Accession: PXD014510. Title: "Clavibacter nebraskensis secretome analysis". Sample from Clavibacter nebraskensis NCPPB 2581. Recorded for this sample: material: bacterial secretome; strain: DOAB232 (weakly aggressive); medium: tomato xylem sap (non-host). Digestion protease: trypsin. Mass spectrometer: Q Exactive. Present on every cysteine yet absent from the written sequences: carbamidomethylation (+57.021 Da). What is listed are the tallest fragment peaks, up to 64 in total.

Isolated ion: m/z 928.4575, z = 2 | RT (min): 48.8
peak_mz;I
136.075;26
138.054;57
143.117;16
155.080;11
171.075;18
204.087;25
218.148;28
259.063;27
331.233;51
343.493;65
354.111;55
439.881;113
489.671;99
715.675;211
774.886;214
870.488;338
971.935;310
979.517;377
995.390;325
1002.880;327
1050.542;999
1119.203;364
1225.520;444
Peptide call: ADASNSFLAEQDLYIAK [strong]
Mods: none
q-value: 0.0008
Observed mass: 1854.900 Da
Order not fixed by the main ion series: A1-L8, E10-Y14, A16-K17
Fragment assignments:
1050.542: y9
979.517: y8
331.233: y3
218.148: y2
136.075: imm(Y)